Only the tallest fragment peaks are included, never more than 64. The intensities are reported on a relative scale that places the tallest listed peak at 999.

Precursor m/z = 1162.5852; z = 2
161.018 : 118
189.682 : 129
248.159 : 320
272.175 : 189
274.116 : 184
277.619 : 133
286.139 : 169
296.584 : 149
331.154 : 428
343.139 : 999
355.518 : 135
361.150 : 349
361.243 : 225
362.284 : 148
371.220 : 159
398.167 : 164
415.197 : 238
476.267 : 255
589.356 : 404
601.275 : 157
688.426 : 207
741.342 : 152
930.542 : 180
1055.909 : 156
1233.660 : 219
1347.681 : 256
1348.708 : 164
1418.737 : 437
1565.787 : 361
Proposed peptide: SSWIDGLFANSTDELVLDLTK
Probability: 0.99
Close rivals: none
Mods: none
Theoretical neutral mass: 2323.1584 Da
Cleavages seen: 11 of 20
Source protein: Lipoprotein (NITMOv2_1474, A0A0K2GAC5)
Location: 200-220
Species: Nitrospira moscoviensis
Measured neutral mass: 2323.156 Da
Residues the ladder does not order: S1-W3, I4-L7, S11-D13, E14-L15, T20-K21
Fragment ions:
m/z 248.159: y2
m/z 274.116: int. SW
m/z 286.139: int. IDG
m/z 343.139: b3-H2O
m/z 361.150: b3
m/z 361.243: y3
m/z 415.197: int. WID
m/z 476.267: y4
m/z 589.356: y5
m/z 688.426: y6
m/z 930.542: y8
m/z 1233.660: y11
m/z 1347.681: y12
m/z 1418.737: y13
m/z 1565.787: y14

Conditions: The sample under study is from Nitrospira moscoviensis. The sample: run type: fraction series; strain: M-1; genome: NZ_CP011801.1; material: cells; medium: NOB mineral salts medium with nitrite; setting: membrane bioreactor, steady state; extract: soluble protein fraction, high pH reversed-phase fractionated; fraction: high pH fraction 7. Protease: trypsin. Instrument of acquisition: Q Exactive.